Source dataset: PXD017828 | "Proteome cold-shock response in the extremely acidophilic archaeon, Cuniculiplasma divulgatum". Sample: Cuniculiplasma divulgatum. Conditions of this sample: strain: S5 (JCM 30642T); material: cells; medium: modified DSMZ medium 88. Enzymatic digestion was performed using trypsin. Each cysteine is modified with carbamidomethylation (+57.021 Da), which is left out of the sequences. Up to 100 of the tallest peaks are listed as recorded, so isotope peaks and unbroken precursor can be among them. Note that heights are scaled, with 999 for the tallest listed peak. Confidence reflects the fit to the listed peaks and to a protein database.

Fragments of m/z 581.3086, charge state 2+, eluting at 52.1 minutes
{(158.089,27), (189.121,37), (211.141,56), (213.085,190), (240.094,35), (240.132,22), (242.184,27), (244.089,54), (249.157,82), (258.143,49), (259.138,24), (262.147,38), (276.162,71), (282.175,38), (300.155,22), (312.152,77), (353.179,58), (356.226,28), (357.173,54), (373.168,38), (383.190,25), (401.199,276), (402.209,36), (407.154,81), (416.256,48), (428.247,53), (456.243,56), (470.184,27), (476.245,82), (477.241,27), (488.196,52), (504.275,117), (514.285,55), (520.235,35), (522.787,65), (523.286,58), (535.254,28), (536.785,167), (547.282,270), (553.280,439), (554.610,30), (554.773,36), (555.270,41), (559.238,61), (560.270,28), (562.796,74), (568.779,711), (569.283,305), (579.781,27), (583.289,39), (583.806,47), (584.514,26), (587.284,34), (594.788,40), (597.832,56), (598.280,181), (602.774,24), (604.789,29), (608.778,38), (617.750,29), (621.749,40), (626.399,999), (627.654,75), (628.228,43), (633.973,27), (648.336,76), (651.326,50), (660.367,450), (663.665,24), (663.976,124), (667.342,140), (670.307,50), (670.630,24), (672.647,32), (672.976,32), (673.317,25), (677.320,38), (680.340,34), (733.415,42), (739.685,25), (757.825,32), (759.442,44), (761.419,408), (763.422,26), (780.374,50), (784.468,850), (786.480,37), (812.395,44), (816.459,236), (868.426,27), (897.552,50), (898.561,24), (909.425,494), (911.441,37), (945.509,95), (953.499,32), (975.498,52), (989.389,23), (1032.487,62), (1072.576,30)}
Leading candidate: LKNEYLPDVA (confidence 0.65)
Matched peaks: 189.12 = y2+; 242.18 = b2+; 356.23 = b3+; 383.19 = y4-H2O+; 401.20 = y4+; 514.29 = y5+; 536.79 = b9++; 648.34 = b5+; 761.42 = b6+; 1072.58 = b9+